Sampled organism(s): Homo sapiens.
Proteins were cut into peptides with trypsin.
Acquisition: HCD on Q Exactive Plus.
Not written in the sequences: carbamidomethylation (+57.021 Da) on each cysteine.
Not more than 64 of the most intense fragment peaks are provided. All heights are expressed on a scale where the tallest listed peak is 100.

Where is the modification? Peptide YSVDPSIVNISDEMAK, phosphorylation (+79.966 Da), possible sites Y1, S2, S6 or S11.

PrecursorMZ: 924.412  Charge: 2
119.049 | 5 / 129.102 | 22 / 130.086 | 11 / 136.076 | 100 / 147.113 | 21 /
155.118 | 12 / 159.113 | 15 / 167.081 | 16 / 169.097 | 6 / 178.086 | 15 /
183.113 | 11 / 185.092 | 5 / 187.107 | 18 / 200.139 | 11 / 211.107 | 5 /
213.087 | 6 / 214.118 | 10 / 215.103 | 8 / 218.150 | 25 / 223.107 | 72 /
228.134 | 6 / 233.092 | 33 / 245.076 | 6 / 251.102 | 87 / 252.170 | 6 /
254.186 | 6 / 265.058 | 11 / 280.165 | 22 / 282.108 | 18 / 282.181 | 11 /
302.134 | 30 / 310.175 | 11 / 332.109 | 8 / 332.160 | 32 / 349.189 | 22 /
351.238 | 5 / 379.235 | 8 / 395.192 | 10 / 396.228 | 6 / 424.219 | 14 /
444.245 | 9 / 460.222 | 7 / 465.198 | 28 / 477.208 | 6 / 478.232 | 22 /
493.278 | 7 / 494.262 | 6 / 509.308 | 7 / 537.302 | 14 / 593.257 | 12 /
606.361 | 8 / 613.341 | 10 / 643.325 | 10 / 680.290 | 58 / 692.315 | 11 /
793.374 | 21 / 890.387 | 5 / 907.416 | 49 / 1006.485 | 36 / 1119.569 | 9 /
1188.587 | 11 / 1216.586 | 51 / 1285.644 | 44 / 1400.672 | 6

Ion(s) b2+ at 251.102, b4+ at 465.198 and y12++ at 692.315: match for S6, no match for S2. Checked against b2+ at 251.102, b4+ at 465.198 and y12++ at 692.315: S6 fits, no fit for Y1. For y6+ at 680.290, y8+ at 907.416 and y9+ at 1006.485, S6 gives a match and placement on S11 gives none. The peptide is YSVDPS[Phospho]IVNISDEMAK; the site is S6.

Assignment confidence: 99%
Identified fragments:
y1-H2O+	129.102
y1-NH3+	130.086
imm Y	136.076
y1+	147.113
int SV-CO	159.113
int SV-H2O	169.097
int DP-CO	185.092
int SV	187.107
y2-H2O+	200.139
int DP	213.087
int VN	214.118
int VD	215.103
y2+	218.150
a2+	223.107
int NI	228.134
b2-H2O+	233.092
int DE	245.076
b2+	251.102
int PS[Phospho]	265.058
int SVD	302.134
int SDE	332.109
b3-H2O+	332.160
y3+	349.189
y4-H2O+	460.222
b4+	465.198
int PS[Phospho]IV	477.208
y4+	478.232
y5+	593.257
y12-H3PO4++	643.325
y6+	680.290
y12++	692.315
y7+	793.374
y8-NH3+	890.387
y8+	907.416
y9+	1006.485
y10+	1119.569
y11-H3PO4+	1188.587
y12-H3PO4+	1285.644
y13-H3PO4+	1400.672